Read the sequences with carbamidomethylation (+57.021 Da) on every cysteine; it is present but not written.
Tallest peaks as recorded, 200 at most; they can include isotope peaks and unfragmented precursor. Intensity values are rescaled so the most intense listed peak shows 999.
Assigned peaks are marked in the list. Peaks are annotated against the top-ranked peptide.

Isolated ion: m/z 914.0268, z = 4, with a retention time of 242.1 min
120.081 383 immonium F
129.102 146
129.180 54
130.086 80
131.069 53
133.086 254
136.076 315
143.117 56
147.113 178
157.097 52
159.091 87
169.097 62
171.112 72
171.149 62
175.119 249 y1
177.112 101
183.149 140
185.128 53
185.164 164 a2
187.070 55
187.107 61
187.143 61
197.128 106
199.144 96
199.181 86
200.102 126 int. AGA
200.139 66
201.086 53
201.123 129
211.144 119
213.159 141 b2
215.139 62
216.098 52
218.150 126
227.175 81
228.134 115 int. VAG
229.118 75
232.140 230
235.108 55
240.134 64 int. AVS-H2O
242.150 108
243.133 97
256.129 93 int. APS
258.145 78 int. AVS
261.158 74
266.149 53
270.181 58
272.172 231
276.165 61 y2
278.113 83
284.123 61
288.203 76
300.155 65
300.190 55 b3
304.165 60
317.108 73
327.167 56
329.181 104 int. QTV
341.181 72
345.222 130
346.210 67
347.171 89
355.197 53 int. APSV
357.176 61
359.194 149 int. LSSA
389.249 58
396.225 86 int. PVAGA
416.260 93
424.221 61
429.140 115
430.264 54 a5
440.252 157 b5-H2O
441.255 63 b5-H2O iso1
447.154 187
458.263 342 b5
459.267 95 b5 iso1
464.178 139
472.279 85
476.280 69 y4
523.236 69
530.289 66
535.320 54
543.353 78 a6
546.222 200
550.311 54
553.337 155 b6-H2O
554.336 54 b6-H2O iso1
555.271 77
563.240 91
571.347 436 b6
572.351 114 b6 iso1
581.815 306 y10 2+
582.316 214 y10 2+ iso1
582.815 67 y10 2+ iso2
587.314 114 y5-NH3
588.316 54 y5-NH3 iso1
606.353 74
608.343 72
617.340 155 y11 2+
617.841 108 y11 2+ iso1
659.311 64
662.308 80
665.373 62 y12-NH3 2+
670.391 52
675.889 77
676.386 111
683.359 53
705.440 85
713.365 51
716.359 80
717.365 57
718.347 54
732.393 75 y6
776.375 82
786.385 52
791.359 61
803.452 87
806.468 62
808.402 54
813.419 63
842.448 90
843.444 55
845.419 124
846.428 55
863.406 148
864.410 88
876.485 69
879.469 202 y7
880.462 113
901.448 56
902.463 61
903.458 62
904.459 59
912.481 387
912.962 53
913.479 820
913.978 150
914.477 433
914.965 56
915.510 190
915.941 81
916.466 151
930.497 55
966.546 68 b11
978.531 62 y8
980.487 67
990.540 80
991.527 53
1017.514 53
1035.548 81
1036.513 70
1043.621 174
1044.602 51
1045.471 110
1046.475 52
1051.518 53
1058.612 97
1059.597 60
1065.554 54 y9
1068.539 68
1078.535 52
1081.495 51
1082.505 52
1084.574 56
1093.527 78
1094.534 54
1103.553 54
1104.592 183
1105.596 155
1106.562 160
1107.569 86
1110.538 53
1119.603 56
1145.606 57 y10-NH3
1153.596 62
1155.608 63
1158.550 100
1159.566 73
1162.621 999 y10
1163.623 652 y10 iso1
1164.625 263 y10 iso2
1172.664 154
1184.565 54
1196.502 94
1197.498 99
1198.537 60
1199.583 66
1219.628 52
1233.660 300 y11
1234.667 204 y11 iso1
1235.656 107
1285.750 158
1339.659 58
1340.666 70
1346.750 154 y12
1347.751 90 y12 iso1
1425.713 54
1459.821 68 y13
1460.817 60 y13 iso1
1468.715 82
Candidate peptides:
1) VLSSAIPVAGAPLVTATTTAVSSVLLAPSVFQQTVTR	90%
Mods: none; Chemical formula: C164H278N42O51; Calculated mass: 3652.0451 Da; Share of listed intensity explained: 35%; Cleavages seen: 16 of 36; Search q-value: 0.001; Species: Homo sapiens; Observed mass: 3652.078 Da; Order not shown by the fragments: V1-L2, S4-A5, P7-A11, P12-V24, T34-V35

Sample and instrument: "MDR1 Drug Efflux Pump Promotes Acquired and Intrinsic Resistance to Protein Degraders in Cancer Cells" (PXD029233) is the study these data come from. The sample comes from Homo sapiens. Conditions of this sample: strain: SUM159; material: cancer cells; resistance: MZ1-resistant; extract: total proteome. Digestion: trypsin. Note that fragmentation was by HCD.